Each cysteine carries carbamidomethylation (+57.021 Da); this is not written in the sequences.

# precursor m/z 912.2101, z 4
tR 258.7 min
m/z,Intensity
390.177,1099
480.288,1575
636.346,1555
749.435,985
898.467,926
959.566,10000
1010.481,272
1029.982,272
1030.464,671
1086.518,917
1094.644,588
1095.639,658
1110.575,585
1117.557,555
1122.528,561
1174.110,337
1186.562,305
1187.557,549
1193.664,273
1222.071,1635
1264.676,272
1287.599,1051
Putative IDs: {"MTQKPDQCLGEWIDREALAEAMIPLIGQLYR": "very likely"}
Mods: only the fixed ones
Elemental formula: C160H257N43O48S3
Precursor error: -1.1 ppm
Share of listed intensity explained: 71%
Backbone bonds with an ion: 8 of 30
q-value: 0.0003
Residues the ladder does not order: M1-A17, A19-E20, P24-L25, G27-R31
Fragment annotation: 636.346 (y5+) | 749.435 (y6+) | 959.566 (y8+) | 480.288 (y8++) | 1029.982 (b17++) | 1086.518 (b18++) | 1186.562 (b20++) | 1222.071 (b21++) | 1287.599 (b22++)

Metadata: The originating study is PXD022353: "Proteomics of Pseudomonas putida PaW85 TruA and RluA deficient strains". The origin of the sample is Pseudomonas putida KT2440. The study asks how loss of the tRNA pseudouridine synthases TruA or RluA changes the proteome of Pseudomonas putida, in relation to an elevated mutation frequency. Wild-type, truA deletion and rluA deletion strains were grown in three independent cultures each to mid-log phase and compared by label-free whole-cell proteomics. Sample conditions: strain: PaW85 (KT2440 isogenic); material: whole cells; genotype: rluA deletion; medium: M9 glucose + casamino acids; time: mid-log phase. The protease here was trypsin. Spectrometer: LTQ Orbitrap XL.